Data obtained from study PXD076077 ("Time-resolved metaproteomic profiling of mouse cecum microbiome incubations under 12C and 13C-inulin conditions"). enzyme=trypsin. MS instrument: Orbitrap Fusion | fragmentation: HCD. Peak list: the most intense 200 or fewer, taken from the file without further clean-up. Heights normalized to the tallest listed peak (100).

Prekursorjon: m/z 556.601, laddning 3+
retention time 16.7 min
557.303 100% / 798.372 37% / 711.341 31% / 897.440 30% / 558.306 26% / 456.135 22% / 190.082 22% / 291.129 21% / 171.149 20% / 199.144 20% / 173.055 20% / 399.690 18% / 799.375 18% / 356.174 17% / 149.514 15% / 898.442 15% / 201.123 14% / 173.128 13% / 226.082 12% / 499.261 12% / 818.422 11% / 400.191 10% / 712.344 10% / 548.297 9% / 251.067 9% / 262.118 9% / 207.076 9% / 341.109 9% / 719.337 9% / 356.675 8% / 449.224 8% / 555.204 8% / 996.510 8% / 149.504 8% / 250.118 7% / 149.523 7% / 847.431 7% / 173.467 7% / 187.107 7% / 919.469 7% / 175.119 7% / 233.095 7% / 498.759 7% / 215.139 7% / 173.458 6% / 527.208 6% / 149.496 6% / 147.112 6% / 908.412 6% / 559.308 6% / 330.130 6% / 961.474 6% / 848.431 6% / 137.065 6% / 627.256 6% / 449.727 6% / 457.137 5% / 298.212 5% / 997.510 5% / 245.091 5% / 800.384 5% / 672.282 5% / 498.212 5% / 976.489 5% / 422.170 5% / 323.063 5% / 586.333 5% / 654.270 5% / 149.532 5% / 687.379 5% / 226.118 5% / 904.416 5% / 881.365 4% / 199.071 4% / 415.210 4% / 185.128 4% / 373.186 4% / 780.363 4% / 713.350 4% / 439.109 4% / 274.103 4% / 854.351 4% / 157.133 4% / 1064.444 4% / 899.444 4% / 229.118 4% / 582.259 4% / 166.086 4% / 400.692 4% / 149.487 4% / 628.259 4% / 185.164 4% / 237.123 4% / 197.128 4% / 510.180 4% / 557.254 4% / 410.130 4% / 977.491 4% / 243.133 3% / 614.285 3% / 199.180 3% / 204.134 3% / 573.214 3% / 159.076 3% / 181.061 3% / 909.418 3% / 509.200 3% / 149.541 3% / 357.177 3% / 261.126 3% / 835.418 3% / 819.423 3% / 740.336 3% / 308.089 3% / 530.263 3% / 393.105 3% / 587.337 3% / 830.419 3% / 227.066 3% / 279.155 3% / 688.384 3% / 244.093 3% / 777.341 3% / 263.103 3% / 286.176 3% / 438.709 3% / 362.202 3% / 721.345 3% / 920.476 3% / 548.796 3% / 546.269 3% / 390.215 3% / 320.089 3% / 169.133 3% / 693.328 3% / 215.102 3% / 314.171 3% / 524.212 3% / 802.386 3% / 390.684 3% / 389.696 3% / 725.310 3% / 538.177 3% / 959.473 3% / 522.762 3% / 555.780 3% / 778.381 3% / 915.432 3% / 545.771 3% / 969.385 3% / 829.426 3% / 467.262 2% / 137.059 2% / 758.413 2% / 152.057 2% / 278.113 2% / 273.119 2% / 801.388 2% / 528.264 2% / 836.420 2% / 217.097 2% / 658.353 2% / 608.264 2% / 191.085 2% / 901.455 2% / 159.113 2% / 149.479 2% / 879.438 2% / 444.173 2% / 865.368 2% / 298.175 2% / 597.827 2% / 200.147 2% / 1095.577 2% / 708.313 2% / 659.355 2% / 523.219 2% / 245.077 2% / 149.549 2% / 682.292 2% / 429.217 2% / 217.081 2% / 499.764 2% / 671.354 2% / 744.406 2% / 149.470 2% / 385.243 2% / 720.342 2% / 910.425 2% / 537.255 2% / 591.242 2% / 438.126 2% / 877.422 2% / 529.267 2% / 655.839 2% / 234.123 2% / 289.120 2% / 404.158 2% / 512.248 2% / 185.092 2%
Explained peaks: 147.112 = y1, 362.202 = y4, 499.261 = y5, 614.285 = y6, 711.341 = y7, 356.174 = y7 2+, 798.372 = y8, 399.690 = y8 2+, 897.440 = y9, 449.224 = y9 2+, 996.510 = y10, 498.759 = y10 2+, 1095.577 = y11, 548.297 = y11 2+, 597.827 = y12 2+, 244.093 = b2, 573.214 = b5, 672.282 = b6, 201.123 = y2-NH3, 693.328 = y7-H2O, 780.363 = y8-H2O, 390.684 = y8-H2O 2+, 879.438 = y9-H2O, 226.082 = b2-H2O, 227.066 = b2-NH3, 341.109 = b3-H2O, 456.135 = b4-H2O, 654.270 = b6-H2O, 286.176 = int(VVS), 298.212 = int(VVV), 314.171 = int(DVV), 330.130 = int(DDV), 385.243 = int(VVVS), 444.173 = int(NDDV), 356.675 = y7 2+ M+1, 357.177 = y7 2+ M+2, 400.191 = y8 2+ M+1, 400.692 = y8 2+ M+2, 449.727 = y9 2+ M+1, 457.137 = b4-H2O M+1, 548.796 = y11 2+ M+1, 712.344 = y7 M+1, 713.350 = y7 M+2, 799.375 = y8 M+1, 800.384 = y8 M+2, 801.388 = y8 M+3, 898.442 = y9 M+1, 899.444 = y9 M+2, 997.510 = y10 M+1
Best match: ENDDVVVVSPDHSGAK, probability 99%
Theoretical neutral mass: 1666.7798 Da
Matched intensity: 34%
Bonds covered: 11 of 15
Stretches of unproven order: E1-N2, S13-A15